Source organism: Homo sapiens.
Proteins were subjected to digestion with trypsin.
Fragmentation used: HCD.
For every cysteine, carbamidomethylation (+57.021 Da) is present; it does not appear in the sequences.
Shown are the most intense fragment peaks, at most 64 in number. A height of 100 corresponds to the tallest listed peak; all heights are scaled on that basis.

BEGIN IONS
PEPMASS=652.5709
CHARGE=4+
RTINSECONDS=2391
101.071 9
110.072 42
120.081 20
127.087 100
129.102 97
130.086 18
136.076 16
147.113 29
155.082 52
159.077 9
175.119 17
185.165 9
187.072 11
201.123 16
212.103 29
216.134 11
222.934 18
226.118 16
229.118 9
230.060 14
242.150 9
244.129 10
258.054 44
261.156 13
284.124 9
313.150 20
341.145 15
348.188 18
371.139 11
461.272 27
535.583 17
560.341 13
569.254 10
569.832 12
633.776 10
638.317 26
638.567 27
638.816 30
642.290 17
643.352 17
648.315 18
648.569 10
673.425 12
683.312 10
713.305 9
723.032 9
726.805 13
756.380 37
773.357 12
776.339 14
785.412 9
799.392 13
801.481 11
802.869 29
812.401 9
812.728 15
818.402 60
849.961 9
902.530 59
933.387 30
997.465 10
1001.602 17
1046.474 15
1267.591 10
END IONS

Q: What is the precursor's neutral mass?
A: The calculation (m/z − 1.00728) × 4 returns 2606.254 Da.

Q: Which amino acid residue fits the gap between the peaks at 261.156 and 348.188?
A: A residue mass of 87.032, that of serine (S), matches the observed gap of 87.032.

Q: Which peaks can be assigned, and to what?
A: 147.113 = y1 +K, 261.156 = y2 +N, 348.188 = y3 +S, 461.272 = y4 +L, 560.341 = y5 +V, 673.425 = y6 +L, 801.481 = y7 +Q, 902.530 = y8 +T, 1001.602 = y9 +V, 569.832 = y10++ +H, 785.412 = y14++, 756.380 = y20+++, 799.392 = y21+++ +E, 818.402 = y22+++ +G, 638.317 = y23++++ +P, 155.082 = b2 +GP, 212.103 = b3 +G, 341.145 = b4 +E, 569.254 = b16+++, 683.312 = b19+++ +TQL, 129.102 = y1-H2O, 130.086 = y1-NH3, 244.129 = y2-NH3, 726.805 = b14-NH3++, 127.087 = a2, 313.150 = a4, 648.315 = precursor-NH3++++, 159.077 = int. GE-CO, 187.072 = int. GE, 201.123 = int. VT, 242.150 = int. QL, 284.124 = int. PGE, 101.071 = Q immonium, 110.072 = H immonium, 638.567 = y23++++ isotope, 638.816 = y23++++ 2nd isotope, 648.569 = precursor-NH3++++ isotope

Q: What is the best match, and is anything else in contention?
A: GPGETDESHKESSQHVTQLVLSNK 0.99